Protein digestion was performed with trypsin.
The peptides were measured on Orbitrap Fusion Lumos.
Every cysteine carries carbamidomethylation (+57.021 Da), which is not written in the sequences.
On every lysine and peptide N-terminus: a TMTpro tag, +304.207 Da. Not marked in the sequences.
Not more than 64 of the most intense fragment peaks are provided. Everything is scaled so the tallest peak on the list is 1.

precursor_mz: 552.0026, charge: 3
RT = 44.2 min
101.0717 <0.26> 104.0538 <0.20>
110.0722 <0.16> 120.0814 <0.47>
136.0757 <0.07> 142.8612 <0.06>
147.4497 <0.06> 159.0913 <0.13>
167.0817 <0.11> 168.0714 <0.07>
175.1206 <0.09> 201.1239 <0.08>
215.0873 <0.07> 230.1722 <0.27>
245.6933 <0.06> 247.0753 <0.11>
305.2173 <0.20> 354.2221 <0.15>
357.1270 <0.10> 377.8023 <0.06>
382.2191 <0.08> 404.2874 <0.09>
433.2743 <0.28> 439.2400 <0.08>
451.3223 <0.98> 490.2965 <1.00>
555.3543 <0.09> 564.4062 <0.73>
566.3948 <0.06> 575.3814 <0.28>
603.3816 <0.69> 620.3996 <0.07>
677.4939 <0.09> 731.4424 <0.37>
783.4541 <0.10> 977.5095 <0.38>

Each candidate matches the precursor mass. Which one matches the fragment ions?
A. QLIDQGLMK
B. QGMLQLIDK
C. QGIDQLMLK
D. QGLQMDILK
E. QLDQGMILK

D: QGLQMDILK. Match counts for b and y ions: 2 for A, 3 for B, 5 for C, 8 for D and 5 for E.

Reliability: secure
Fragment ions: imm Q = 101.0717; imm M = 104.0538; int MD = 247.0753; whole tag = 305.2173; b1+ = 433.2743; y1+ = 451.3223; b2+ = 490.2965; y2+ = 564.4062; a3+ = 575.3814; b3+ = 603.3816; y3+ = 677.4939; b4+ = 731.4424; b6+ = 977.5095